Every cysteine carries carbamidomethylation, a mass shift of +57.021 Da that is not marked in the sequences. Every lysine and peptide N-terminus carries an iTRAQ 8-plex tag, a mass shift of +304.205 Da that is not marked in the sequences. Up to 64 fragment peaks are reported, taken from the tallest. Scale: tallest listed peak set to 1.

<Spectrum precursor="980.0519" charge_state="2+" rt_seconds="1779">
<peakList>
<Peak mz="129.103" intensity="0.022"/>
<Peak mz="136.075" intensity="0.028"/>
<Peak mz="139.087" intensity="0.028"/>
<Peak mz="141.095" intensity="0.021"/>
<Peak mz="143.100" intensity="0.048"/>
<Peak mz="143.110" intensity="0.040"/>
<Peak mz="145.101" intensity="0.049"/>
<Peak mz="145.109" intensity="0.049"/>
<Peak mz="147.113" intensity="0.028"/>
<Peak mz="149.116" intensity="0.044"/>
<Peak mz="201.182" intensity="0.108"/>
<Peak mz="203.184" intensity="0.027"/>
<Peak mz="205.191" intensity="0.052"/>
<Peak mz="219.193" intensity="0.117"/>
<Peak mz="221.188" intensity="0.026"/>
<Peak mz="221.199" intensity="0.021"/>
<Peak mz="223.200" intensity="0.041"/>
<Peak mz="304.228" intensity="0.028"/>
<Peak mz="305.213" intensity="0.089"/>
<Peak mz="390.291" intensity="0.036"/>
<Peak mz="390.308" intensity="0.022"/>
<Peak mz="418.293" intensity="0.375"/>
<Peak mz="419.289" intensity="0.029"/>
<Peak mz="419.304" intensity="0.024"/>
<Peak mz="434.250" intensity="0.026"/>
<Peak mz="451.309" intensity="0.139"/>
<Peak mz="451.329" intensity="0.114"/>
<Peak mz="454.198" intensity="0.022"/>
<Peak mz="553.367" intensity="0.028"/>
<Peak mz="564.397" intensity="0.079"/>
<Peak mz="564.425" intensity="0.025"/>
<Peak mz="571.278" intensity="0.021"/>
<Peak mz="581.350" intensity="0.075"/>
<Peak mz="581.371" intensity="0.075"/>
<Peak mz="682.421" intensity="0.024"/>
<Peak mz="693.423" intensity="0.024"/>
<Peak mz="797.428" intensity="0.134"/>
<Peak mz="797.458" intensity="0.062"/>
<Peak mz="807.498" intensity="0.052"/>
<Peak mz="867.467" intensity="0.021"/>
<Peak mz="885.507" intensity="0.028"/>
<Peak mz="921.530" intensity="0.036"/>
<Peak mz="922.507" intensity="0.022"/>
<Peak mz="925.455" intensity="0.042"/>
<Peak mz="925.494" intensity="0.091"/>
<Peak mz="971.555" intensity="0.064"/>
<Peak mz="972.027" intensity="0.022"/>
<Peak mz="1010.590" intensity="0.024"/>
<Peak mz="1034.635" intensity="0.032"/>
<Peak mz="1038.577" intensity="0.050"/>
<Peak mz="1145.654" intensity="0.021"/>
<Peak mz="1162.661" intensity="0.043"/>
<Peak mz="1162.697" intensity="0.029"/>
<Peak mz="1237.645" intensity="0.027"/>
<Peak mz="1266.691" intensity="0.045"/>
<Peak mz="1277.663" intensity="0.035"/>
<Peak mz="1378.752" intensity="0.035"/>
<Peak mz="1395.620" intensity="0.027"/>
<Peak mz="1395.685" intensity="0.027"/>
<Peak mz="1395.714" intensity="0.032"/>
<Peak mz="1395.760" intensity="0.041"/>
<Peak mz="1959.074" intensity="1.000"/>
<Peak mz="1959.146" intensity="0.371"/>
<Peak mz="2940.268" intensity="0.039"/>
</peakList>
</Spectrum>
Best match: IYTDQLNNEIK, 99%
Molecular formula: C73[13C]14H143N21[15N]2O27 | Precursor mass error: -2.1 ppm | Explained intensity: 33% | Cleavages seen: 9 of 10 | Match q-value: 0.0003 | Order not shown by the fragments: N8-E9
Explained peaks: {"136.075": "imm Y", "305.213": "whole tag", "390.308": "a1", "418.293": "b1", "451.309": "y1", "553.367": "a2", "564.397": "y2", "581.350": "b2", "682.421": "b3", "797.428": "b4", "807.498": "y4", "921.530": "y5", "925.494": "b5", "971.555": "p-NH3²⁺", "1034.635": "y6", "1038.577": "b6", "1145.654": "y7-NH3", "1162.661": "y7", "1378.752": "y9", "1395.714": "b9"}

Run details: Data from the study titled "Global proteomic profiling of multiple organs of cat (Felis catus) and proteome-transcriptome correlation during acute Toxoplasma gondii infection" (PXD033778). The sample is from Felis catus. Sample details: time: 7 days post-infection. Digestion enzyme: trypsin. MS instrument: TripleTOF 5600.